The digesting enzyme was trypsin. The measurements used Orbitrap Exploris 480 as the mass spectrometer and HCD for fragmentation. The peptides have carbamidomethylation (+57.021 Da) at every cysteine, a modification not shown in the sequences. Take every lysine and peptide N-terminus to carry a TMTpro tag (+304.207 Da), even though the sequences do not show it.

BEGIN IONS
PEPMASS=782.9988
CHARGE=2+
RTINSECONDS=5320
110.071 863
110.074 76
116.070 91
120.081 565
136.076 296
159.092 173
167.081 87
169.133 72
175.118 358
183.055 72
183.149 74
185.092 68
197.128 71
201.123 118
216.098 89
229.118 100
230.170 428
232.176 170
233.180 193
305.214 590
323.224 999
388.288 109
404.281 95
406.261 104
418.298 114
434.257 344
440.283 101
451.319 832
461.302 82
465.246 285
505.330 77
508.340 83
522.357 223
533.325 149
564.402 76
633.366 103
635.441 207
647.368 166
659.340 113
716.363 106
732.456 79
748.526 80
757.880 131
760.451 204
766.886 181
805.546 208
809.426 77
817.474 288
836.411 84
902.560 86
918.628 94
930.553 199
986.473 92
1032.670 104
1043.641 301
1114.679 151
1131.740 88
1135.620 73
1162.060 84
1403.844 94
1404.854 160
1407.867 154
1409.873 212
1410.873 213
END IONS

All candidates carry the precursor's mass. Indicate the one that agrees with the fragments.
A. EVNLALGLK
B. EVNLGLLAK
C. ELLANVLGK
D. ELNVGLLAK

EVNLGLLAK (B). Per candidate, the matched b and y ions number 11 for A, 16 for B, 5 for C and 12 for D.

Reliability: confident, 99%
Annotated peaks:
y1: 451.319
y2: 522.357
y3: 635.441
y4: 748.526
y5: 805.546
y6: 918.628
y7: 1032.670
y8: 1131.740
b1: 434.257
b2: 533.325
b3: 647.368
b4: 760.451
b5: 817.474
b6: 930.553
b7: 1043.641
b8: 1114.679
a1: 406.261
a2: 505.330
a4: 732.456
a6: 902.560
tag ion: 305.214